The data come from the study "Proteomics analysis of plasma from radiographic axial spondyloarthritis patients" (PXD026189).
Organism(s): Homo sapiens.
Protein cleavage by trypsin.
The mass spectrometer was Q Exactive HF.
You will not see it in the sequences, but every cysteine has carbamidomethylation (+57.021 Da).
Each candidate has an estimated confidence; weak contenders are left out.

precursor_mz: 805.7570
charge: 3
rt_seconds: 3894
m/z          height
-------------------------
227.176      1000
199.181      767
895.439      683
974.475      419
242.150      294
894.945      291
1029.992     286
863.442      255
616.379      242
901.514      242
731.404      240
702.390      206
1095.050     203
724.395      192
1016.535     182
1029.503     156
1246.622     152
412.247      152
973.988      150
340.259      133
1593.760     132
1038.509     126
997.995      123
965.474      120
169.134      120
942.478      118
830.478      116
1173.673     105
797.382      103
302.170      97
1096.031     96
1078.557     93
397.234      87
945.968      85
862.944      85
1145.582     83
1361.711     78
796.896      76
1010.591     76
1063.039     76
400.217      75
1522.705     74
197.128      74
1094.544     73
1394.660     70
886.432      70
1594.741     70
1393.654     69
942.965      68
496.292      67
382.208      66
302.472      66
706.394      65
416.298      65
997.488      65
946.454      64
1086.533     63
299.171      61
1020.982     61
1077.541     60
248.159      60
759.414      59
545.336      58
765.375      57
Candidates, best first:
1) ILLQGTPVAQ(+0.98)M(+15.99)TEDAVDAERLK (confident)
Calculated monoisotopic mass: 2414.2363 Da; Mass error: +5.3 ppm; Source protein: Complement C3 (C3, P01024); Organism: Homo sapiens; Neutral mass: 2414.249 Da
Peak labels: y3+ at 416.30, y4+ at 545.34, y5+ at 616.38, y6+ at 731.40, y7+ at 830.48, y8+ at 901.51, y9+ at 1016.54, y10+ at 1145.58, y11+ at 1246.62, y12+ at 1393.65, y13+ at 1522.71, y14+ at 1593.76, y14++ at 797.38, y16++ at 895.44, y17++ at 945.97, y18++ at 974.48, y19++ at 1038.51, y20++ at 1095.05, b2+ at 227.18, b3+ at 340.26, y14-CH4SO++ at 765.38, y16-CH4SO++ at 863.44, y16-H2O++ at 886.43, y18-CH4SO++ at 942.48, y18-H2O++ at 965.47, y19-H2O++ at 1029.50, y19-NH3++ at 1029.99, y20-CH4SO++ at 1063.04, y20-NH3++ at 1086.53, a2+ at 199.18, internal-PV-CO at 169.13, internal-PV at 197.13, internal-LQ at 242.15, internal-LQG at 299.17, internal-LQGT at 400.22, y12+ iso1 at 1394.66